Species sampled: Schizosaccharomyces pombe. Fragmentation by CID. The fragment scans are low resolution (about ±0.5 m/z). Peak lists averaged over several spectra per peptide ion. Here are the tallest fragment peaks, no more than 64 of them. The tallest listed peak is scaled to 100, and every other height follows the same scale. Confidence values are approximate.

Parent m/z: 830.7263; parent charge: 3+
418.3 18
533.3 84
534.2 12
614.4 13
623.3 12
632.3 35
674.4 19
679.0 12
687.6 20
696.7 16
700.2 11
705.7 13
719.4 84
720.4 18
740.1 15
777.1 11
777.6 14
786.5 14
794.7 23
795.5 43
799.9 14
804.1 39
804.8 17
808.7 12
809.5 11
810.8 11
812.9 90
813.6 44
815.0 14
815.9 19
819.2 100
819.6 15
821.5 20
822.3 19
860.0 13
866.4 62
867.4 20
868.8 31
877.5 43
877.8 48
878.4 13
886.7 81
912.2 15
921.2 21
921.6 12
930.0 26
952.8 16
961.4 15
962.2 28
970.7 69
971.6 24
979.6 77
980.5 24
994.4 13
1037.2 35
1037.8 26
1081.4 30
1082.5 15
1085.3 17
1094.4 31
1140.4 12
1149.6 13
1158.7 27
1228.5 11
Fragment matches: 418.3 (y3); 533.3 (y4); 632.3 (y5); 719.4 (y6); 866.4 (y7); 994.4 (y8); 1081.4 (y9); 1228.5 (y10); 812.9 (b15²⁺); 886.7 (b16²⁺); 930.0 (b17²⁺); 979.6 (b18²⁺); 1037.2 (b19²⁺); 1094.4 (b20²⁺); 1158.7 (b21²⁺); 804.1 (b15-H2O²⁺); 877.5 (b16-H2O²⁺); 705.7 (b13²⁺ or y19³⁺); 534.2 (y4 iso1); 720.4 (y6 iso1); 867.4 (y7 iso1); 1082.5 (y9 iso1)
Top hit: FNNRPTAATTTSFSQFSVDNER (high, 99%)
Molecular formula: C106H160N32O38 | Calculated monoisotopic mass: 2489.1571 Da | Intensity explained: 49% | Cleavages seen: 10 of 21 | From protein: Enhancer of mRNA-decapping protein 4-like protein pdc1 (pdc1, O13892) | Residues: 514-535